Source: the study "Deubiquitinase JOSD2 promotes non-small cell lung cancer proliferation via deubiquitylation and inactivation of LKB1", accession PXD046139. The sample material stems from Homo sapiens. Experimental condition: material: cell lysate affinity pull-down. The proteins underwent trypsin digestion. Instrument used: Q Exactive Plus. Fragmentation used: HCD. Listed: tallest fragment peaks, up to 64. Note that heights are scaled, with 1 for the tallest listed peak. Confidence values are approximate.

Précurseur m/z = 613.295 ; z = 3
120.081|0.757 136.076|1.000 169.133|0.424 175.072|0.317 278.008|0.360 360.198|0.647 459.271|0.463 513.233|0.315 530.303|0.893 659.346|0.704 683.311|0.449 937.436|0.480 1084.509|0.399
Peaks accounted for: 360.198 = y3+, 459.271 = y4+, 530.303 = y5+, 659.346 = y6+, 937.436 = y8+, 1084.509 = y9+, 513.233 = b6+, 175.072 = a2+, 120.081 = immonium F, 136.076 = immonium Y
Best match: DSGGPVLQFDYEAVANR (high)
PTMs: none | Intensity explained: 83% | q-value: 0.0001 | From protein: Ribosomal RNA processing protein 1 homolog A (RRP1, P56182) | Protein positions: 290-306